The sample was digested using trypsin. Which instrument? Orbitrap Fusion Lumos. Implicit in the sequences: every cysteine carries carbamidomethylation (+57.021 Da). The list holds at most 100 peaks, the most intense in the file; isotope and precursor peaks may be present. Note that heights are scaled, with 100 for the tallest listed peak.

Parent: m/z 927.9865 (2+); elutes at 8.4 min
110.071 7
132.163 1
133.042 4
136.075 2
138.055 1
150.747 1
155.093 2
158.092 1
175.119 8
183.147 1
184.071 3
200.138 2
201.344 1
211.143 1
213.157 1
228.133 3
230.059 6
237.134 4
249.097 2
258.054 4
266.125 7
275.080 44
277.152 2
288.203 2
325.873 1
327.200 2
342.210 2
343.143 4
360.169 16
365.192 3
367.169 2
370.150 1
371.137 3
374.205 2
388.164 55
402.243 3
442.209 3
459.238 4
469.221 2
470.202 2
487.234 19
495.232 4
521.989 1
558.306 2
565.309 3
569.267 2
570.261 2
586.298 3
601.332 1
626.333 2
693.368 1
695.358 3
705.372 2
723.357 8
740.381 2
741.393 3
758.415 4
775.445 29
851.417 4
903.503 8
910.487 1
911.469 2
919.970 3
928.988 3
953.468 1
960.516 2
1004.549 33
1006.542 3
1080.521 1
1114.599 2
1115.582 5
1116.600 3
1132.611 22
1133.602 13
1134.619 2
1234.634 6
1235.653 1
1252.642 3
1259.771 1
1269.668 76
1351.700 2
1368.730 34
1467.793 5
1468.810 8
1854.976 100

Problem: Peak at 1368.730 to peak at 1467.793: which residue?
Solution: Subtraction gives 99.063, which matches the residue mass of valine (V) (99.068).

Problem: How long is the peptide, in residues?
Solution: The peptide has 15 residues.

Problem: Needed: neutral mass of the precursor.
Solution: 1853.958 Da, i.e. (m/z − 1.00728) × 2.

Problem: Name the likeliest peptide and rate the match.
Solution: CNIVVHQTQPLYNIR
Certainty: 99%
Also possible: none found

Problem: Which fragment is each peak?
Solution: 175.119 y1, 288.203 y2, 402.243 y3, 565.309 y4, 775.445 y6, 903.503 y7, 1004.549 y8, 1132.611 y9, 1269.668 y10, 1368.730 y11, 1467.793 y12, 275.080 b2, 388.164 b3, 487.234 b4, 586.298 b5, 723.357 b6, 851.417 b7, 1080.521 b9, 158.092 y1-NH3, 758.415 y6-NH3, 1114.599 y9-H2O, 1115.582 y9-NH3, 1252.642 y10-NH3, 626.333 y10-H2O²⁺, 1351.700 y11-NH3, 258.054 b2-NH3, 370.150 b3-H2O, 371.137 b3-NH3, 469.221 b4-H2O, 470.202 b4-NH3, 569.267 b5-NH3, 133.042 a1, 360.169 a3, 459.238 a4, 558.306 a5, 183.147 internal PL-CO, 200.138 internal NI-CO, 211.143 internal PL, 213.157 internal IV, 228.133 internal NI, 237.134 internal VH, 266.125 internal HQ, 277.152 internal LY, 327.200 internal NIV, 365.192 internal VHQ, 367.169 internal HQT, 374.205 internal PLY, 495.232 internal HQTQ, 601.332 internal PLYNI, 110.071 immonium H, 136.075 immonium Y

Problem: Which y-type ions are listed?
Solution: y1, y2, y3, y4, y6, y7, y8, y9, y10, y11 and y12.

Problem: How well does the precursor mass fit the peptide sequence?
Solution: That is an error of +0.8 ppm, since the calculated m/z is 927.9858.